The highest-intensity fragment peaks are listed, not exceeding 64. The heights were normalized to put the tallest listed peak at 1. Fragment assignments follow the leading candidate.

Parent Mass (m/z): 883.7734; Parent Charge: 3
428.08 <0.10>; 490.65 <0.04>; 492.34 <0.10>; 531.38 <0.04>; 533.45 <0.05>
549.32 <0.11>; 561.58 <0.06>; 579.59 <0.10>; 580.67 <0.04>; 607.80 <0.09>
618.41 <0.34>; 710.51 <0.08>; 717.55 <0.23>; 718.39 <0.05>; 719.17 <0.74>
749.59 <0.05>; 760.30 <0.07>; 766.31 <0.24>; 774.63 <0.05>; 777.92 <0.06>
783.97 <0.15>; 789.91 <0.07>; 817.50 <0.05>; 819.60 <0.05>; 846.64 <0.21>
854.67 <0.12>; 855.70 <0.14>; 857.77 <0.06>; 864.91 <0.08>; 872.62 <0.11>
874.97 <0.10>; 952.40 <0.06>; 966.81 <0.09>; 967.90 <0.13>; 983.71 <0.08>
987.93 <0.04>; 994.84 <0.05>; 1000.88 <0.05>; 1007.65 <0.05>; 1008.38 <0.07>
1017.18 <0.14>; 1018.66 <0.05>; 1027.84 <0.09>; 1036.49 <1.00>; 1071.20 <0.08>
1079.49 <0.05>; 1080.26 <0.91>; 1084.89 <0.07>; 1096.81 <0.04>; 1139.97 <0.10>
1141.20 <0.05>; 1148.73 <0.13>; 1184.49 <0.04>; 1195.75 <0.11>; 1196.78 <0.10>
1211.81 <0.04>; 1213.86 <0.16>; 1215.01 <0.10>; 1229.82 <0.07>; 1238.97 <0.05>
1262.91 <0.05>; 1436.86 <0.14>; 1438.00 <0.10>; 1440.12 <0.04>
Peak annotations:
618.41: y6
717.55: y7 +V
854.67: y8 +H
428.08: y8(2+)
983.71: y9 +E
1096.81: y10 +L
1211.81: y11 +D
1436.86: y13 +PQ
719.17: y13(2+)
952.40: y16(2+) +W[Trp->Kynurenin]FE
987.93: y17(2+) +A
1036.49: y18(2+) +P
492.34: b5
579.59: b6 +S
1213.86: b11
607.80: b11(2+)
774.63: y14-H2O(2+)
1195.75: b11-H2O
1007.65: b18-H2O(2+)
580.67: b6 M+1
718.39: y7 M+1
1196.78: b11-H2O M+1
1215.01: b11 M+1
1438.00: y13 M+1
Top hit: IGIAHSPAW[Trp->Kynurenin]FEPQDLEHVGGSIER
ID confidence: 85%
Other possibilities: none of these, 15%
Modified residues: oxidation to kynurenine on W9
Calculated monoisotopic mass: 2648.2983 Da
Precursor mass error: +0.0 ppm
Bonds covered: 11 of 23

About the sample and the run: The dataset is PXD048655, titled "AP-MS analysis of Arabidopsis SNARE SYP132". Origin (species): Arabidopsis thaliana. Conditions of this sample: material: plasma membrane fraction, GFP-trap co-immunoprecipitate. Proteins were cut into peptides with trypsin. The instrument in this experiment was LTQ Orbitrap Elite; ions were fragmented by CID. Low-resolution MS/MS; allow 0.5 m/z on fragment masses.